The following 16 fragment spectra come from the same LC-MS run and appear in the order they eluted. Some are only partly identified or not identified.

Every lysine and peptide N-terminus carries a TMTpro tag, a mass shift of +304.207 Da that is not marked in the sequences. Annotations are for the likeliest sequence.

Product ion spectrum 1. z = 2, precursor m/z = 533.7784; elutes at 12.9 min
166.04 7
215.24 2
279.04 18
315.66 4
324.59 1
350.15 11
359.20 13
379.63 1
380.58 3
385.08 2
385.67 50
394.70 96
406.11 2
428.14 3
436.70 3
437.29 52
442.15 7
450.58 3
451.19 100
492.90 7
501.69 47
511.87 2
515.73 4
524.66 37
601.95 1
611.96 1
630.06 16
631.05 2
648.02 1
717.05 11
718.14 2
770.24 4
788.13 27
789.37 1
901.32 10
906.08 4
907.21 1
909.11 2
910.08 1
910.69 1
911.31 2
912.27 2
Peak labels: [(166.04, "y1"), (279.04, "y2"), (350.15, "y3"), (437.29, "y4"), (492.90, "b2"), (630.06, "b3"), (717.05, "b4"), (359.20, "b4(2+)"), (788.13, "b5"), (394.70, "b5(2+)"), (901.32, "b6"), (451.19, "b6(2+)"), (770.24, "b5-18"), (524.66, "precursor-18(2+)"), (631.05, "b3 iso1"), (718.14, "b4 iso1")]
Top candidate: TSHSAIM[+15.9949] (almost certain, 99%)
Formula: C38[13C]7H76N10[15N]2O15S

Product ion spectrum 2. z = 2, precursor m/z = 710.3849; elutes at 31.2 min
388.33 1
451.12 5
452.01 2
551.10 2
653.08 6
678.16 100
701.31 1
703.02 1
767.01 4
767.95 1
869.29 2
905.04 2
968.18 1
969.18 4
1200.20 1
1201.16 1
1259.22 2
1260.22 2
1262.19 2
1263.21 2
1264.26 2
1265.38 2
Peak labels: [(451.12, "y1"), (653.08, "y3"), (869.29, "y5"), (551.10, "b2"), (767.01, "b4"), (969.18, "b6"), (767.95, "b4 iso1")]
Top candidate: M[+15.9949]VTDSDK (highly likely, 85%) / something unlisted (less likely, 15%)
Formula: C47[13C]14H104N10[15N]4O21S

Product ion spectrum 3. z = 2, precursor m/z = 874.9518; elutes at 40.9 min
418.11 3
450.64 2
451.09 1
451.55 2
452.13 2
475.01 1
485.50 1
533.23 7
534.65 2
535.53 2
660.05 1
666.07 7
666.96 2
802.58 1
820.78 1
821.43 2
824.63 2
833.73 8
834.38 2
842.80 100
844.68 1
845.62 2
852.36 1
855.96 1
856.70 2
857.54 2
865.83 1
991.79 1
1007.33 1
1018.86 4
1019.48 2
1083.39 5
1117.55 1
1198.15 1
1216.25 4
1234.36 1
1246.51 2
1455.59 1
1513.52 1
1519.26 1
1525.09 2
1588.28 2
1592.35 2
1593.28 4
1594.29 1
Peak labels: [(1216.25, "y8"), (418.11, "b1"), (533.23, "b2"), (1083.39, "b7")]
Top candidate: LDSNSM[+15.9949]DNTK (about even, 55%) / something unlisted (about even, 45%)

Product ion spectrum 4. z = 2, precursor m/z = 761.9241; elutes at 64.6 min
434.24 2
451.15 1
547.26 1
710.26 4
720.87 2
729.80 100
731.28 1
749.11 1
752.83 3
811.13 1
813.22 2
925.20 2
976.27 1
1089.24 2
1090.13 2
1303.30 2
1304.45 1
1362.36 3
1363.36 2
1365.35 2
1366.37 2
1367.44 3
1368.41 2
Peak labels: [(451.15, "y1"), (710.26, "b3"), (752.83, "precursor-18(2+)")]
Top candidate: ELYTNM[+15.9949]K (highly likely, 90%)
Formula: C55[13C]14H113N11[15N]4O20S

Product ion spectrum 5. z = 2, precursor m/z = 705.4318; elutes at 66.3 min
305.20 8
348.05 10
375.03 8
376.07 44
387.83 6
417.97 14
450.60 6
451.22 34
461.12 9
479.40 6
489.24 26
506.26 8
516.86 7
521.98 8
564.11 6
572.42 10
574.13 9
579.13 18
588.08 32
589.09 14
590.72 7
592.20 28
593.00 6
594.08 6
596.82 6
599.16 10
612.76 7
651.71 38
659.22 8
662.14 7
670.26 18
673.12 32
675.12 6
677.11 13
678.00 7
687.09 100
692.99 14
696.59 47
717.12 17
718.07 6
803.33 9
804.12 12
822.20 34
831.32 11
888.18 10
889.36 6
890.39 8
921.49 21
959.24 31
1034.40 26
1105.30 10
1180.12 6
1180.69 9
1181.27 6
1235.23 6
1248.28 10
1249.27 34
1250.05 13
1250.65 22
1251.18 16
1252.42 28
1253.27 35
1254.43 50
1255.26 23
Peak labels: [(451.22, "y1"), (521.98, "y2"), (579.13, "y3"), (692.99, "y4"), (822.20, "y5"), (921.49, "y6"), (1034.40, "y7"), (376.07, "b1"), (489.24, "b2"), (588.08, "b3"), (717.12, "b4"), (831.32, "b5"), (888.18, "b6"), (959.24, "b7"), (675.12, "y4-18"), (348.05, "a1"), (461.12, "a2 or y6(2+)"), (696.59, "precursor-18(2+)"), (589.09, "b3 iso1"), (718.07, "b4 iso1"), (889.36, "b6 iso1")]
Top candidate: ALVENGAK (almost certain, 99%)
Formula: C50[13C]14H110N12[15N]4O18

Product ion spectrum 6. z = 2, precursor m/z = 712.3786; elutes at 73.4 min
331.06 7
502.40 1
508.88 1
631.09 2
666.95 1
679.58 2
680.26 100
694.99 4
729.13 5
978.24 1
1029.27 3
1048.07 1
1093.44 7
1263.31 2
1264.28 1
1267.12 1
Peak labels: [(331.06, "y3"), (729.13, "y7"), (694.99, "b4"), (978.24, "b7"), (1093.44, "b8")]
Top candidate: AGM[+15.9949]DALVDVGR (more likely than not, 75%) / something unlisted (less likely, 25%)

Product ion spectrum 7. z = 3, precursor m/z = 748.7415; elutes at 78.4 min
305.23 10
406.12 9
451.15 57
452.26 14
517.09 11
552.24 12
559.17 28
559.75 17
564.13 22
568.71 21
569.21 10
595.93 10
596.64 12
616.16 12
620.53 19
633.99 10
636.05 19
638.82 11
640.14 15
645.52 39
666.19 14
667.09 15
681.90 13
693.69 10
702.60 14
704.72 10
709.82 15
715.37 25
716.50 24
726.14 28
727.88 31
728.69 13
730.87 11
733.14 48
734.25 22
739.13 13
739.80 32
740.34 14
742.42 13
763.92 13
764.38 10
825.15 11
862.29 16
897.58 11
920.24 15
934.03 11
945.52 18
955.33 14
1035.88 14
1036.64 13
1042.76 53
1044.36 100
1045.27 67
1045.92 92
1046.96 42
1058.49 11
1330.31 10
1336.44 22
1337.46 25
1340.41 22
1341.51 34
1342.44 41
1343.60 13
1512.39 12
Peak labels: [(451.15, "y1"), (733.14, "y4"), (862.29, "y5"), (559.17, "y7(2+)"), (645.52, "y9(2+)"), (709.82, "y10(2+)"), (920.24, "y14(2+)"), (406.12, "b1"), (640.14, "b3"), (739.13, "b4"), (955.33, "b6"), (564.13, "b8(2+)"), (897.58, "b14(2+)"), (452.26, "y1 iso1"), (734.25, "y4 iso1")]
Top candidate: TSFVSEGDRVEPGQK (almost certain, 99%)
Formula: C85[13C]14H160N22[15N]4O32

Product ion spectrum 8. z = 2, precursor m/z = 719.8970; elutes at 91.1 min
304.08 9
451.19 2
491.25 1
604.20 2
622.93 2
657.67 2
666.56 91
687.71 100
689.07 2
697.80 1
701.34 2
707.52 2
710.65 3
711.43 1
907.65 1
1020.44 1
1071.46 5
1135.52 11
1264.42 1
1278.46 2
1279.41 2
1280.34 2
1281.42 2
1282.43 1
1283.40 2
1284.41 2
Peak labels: [(304.08, "y2"), (604.20, "b3"), (1020.44, "b7"), (1135.52, "b8"), (710.65, "precursor-18(2+)")]
Top candidate: SVLIM[+15.9949]GVDER (more likely than not, 75%) / something unlisted (less likely, 25%)

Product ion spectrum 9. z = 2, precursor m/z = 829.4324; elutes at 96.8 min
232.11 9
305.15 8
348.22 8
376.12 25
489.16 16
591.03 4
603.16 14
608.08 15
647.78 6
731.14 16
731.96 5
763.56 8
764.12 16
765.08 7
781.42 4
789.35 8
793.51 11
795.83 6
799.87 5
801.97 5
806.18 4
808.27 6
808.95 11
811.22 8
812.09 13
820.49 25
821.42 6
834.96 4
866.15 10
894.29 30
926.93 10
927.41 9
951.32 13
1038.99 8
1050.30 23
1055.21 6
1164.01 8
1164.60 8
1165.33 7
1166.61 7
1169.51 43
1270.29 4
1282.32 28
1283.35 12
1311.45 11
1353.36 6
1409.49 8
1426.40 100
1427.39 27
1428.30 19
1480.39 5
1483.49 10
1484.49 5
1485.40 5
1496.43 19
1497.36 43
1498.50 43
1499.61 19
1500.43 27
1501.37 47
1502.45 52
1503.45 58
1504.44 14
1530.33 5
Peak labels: [(232.11, "y2"), (608.08, "y5"), (764.12, "y7"), (927.41, "y8"), (1055.21, "y9"), (1169.51, "y10"), (1282.32, "y11"), (376.12, "b1"), (489.16, "b2"), (603.16, "b3"), (731.14, "b4"), (894.29, "b5"), (951.32, "b6"), (1050.30, "b7"), (1164.60, "b8"), (1311.45, "b9"), (1426.40, "b10"), (1483.49, "b11"), (591.03, "y5-17"), (1409.49, "b10-17"), (348.22, "a1"), (820.49, "precursor-18(2+)"), (731.96, "b4 iso1"), (765.08, "y7 iso1"), (1283.35, "y11 iso1"), (1427.39, "b10 iso1"), (1484.49, "b11 iso1")]
Top candidate: AINQYGVNFN[+0.9840]GR (almost certain, 99%)
Formula: C67[13C]7H113N19[15N]2O22; Source protein: Tail sheath protein (9.1, B6V2P4)

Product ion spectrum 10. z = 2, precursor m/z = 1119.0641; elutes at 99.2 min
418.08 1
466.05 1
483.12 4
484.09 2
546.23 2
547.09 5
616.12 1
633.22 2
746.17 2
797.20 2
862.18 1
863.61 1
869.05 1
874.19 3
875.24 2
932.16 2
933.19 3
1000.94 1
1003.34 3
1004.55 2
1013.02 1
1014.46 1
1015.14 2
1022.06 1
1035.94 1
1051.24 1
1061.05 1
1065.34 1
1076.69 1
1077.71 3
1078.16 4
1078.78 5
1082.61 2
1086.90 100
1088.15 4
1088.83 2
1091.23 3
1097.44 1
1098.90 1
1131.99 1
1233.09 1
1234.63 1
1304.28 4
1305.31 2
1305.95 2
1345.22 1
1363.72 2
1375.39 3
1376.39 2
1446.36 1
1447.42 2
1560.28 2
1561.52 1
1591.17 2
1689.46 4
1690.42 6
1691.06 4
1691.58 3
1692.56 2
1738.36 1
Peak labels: [(547.09, "y4"), (932.16, "y8"), (1690.42, "y15"), (546.23, "b2"), (633.22, "b3"), (874.19, "b5"), (1003.34, "b6"), (1304.28, "b9"), (1375.39, "b10"), (1689.46, "b13"), (875.24, "b5 iso1"), (1305.31, "b9 iso1"), (1376.39, "b10 iso1")]
Top candidate: LQSLQETAEAANEPM[+15.9949]QR picked at isotope +1 (more likely than not, 75%) / LQSLQETAEAAN[+0.9840]EPM[+15.9949]QR (less likely, 20%)
The extra dalton could be deamidation or an isotope peak.

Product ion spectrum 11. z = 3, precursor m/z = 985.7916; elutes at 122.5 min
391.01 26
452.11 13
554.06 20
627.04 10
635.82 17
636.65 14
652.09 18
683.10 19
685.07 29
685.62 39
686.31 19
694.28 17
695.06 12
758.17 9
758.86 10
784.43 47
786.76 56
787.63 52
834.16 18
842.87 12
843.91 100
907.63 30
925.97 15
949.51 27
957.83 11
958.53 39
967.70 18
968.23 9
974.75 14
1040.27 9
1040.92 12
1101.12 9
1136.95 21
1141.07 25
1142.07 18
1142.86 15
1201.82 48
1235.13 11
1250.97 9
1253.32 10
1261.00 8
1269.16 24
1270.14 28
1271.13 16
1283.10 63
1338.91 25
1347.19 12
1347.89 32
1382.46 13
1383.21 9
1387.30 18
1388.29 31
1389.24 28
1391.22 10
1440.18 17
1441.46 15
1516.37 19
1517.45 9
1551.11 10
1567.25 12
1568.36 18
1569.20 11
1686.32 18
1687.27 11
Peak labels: [(391.01, "y3"), (554.06, "y4"), (683.10, "y5"), (1568.36, "y13"), (784.43, "y13(2+)"), (452.11, "b1"), (652.09, "b3"), (758.17, "b11(2+)"), (786.76, "b12(2+)"), (843.91, "b13(2+)"), (907.63, "b14(2+)"), (957.83, "b15(2+)"), (1136.95, "b18(2+)"), (1201.82, "b19(2+)"), (1283.10, "b20(2+)"), (1347.89, "b21(2+)"), (1391.22, "b22(2+)"), (1253.32, "y10-17"), (834.16, "y14(2+) or b13-18(2+)"), (1569.20, "y13 iso1")]
Top candidate: FSLGEM[+15.9949]DSTVQGLQTN[+0.9840]DQEYESR (about even, 40%) / FSLGEM[+15.9949]DSTVQGLQTNDQEYESR picked at isotope +1 (less likely, 15%) / FSLGEM[+15.9949]DSTVQ[+0.9840]GLQTNDQEYESR (less likely, 10%) / FSLGEM[+15.9949]DSTVQGLQ[+0.9840]TNDQEYESR (less likely, 10%) / something unlisted (less likely, 25%)

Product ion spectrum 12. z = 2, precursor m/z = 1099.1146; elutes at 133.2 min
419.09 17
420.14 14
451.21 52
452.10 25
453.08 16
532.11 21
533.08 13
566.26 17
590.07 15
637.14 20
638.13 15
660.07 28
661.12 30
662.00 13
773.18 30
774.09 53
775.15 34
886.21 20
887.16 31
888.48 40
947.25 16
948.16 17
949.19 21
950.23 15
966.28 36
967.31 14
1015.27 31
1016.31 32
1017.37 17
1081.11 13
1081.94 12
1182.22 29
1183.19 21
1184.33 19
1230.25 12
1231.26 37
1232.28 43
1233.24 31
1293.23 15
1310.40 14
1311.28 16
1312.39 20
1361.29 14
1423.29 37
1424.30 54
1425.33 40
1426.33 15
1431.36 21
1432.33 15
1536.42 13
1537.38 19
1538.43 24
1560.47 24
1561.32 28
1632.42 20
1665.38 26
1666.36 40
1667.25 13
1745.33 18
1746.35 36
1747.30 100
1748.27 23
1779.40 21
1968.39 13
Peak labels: [(451.21, "y1"), (566.26, "y2"), (637.14, "y3"), (966.28, "y6"), (1081.11, "y7"), (1182.22, "y8"), (1310.40, "y9"), (1423.29, "y10"), (1536.42, "y11"), (419.09, "b1"), (532.11, "b2"), (660.07, "b4"), (773.18, "b5"), (886.21, "b6"), (1230.25, "b9"), (948.16, "y6-18"), (949.19, "y6-17"), (950.23, "y6-17 iso1"), (967.31, "y6 iso1"), (1183.19, "y8 iso1")]
Top candidate: NIGAILQTDQ[+0.9840]AEADK picked at isotope +1 (about even, 55%) / something unlisted (about even, 45%)

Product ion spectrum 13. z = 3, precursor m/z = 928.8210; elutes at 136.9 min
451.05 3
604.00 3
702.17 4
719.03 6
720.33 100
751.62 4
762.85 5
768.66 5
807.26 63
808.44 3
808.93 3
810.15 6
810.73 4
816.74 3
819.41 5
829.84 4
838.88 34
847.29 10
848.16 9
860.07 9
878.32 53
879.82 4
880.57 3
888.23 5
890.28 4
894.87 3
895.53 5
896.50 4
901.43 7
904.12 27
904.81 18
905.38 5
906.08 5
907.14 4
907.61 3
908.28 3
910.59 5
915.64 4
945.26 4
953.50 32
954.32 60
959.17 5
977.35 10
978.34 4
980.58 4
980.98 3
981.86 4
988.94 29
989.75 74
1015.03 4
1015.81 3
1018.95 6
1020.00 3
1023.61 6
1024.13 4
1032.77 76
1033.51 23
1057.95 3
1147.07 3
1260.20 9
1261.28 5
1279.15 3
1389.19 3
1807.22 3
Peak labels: [(451.05, "y1"), (720.33, "y4"), (807.26, "y5"), (878.32, "y6"), (977.35, "y7"), (762.85, "y12(2+)"), (768.66, "b11(2+)"), (904.12, "b14(2+)"), (954.32, "b15(2+)"), (989.75, "b16(2+)"), (1032.77, "b17(2+)"), (702.17, "y4-18"), (838.88, "b13-18(2+)"), (808.44, "y5 iso1"), (978.34, "y7 iso1")]
Top candidate: SVLNGQDEIEM[+15.9949]TGLVASPDGK (highly likely, 90%)
Formula: C106[13C]14H200N26[15N]4O42S

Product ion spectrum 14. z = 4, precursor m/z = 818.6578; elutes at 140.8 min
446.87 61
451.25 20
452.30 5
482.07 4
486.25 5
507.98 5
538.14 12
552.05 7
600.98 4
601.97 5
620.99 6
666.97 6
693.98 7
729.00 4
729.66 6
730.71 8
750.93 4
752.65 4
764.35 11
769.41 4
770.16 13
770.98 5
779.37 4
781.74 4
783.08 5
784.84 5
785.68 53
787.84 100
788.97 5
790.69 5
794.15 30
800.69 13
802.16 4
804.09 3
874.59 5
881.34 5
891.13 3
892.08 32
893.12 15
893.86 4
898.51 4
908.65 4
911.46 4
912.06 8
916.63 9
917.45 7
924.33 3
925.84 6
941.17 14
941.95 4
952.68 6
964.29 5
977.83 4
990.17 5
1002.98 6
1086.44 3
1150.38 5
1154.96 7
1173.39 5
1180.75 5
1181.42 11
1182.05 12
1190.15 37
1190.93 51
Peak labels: [(451.25, "y1"), (538.14, "y2"), (892.08, "y5"), (446.87, "y5(2+)"), (977.83, "y15(2+)"), (924.33, "b14(2+)"), (1190.15, "b19(2+)"), (800.69, "b12-18(2+) or b12-17(2+)"), (1181.42, "b19-18(2+) or b19-17(2+)"), (893.12, "y5 iso1")]
Top candidate: FHDVVSLVDADDETETETAPQESK picked at isotope +1 (highly likely, 90%)
Formula: C128[13C]14H222N30[15N]4O53; Source protein: Gp25.1 (25.1, B6V2L2)

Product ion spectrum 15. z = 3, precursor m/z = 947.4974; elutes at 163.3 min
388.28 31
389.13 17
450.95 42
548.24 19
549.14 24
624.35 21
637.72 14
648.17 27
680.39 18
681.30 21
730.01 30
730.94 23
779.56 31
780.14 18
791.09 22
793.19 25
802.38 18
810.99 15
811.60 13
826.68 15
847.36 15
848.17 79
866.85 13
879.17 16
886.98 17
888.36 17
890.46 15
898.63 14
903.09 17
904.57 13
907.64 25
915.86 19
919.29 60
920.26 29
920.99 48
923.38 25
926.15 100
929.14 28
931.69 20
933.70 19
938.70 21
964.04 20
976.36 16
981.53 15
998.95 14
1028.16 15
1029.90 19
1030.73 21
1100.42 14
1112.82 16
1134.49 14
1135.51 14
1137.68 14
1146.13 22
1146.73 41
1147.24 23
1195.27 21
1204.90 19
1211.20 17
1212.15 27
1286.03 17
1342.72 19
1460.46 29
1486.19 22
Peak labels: none made
Top candidate: not identified

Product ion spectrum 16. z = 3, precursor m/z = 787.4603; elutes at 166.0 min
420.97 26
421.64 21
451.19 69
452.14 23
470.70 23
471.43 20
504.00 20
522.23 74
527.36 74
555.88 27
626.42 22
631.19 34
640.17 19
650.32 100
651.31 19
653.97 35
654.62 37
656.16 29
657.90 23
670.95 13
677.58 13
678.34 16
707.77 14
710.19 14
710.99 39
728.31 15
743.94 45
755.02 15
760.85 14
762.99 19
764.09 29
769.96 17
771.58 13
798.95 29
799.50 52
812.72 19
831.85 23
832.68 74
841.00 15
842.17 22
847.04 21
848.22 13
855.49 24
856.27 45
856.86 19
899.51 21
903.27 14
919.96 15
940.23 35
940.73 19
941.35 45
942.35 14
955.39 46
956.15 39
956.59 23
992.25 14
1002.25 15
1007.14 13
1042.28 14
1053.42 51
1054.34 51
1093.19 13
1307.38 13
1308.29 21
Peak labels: [(451.19, "y1"), (522.23, "y2"), (650.32, "y3"), (1307.38, "y9"), (654.62, "y9(2+)"), (710.99, "y10(2+)"), (631.19, "b3"), (728.31, "b4"), (940.23, "b6"), (1053.42, "b7"), (555.88, "b8(2+)"), (677.58, "b10(2+)"), (799.50, "b12(2+)"), (856.27, "b13(2+)"), (919.96, "b14(2+)"), (955.39, "b15(2+)"), (847.04, "b13-18(2+)"), (452.14, "y1 iso1"), (651.31, "y3 iso1")]
Top candidate: VLNPIVIGNEN[+0.9840]EIQAK (about even, 50%) / VLNPIVIGN[+0.9840]ENEIQAK (less likely, 20%) / VLNPIVIGNENEIQ[+0.9840]AK (less likely, 20%)
The doubt is over which residue is modified.

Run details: The sample analysed here came from Bacillus phage SPO1. Conditions of this sample: material: phage-infected cell lysate; extract: soluble protein after heat treatment (PISA); multiplexed conditions: buffer control, 3′3′-cGAMP 200 µM, 3′3′-cGG 200 µM; heat gradient 48–58 °C. Digestion was done with trypsin. Data were collected with CID fragmentation on Orbitrap Eclipse. MS2 resolution: low (0.5 m/z tolerance).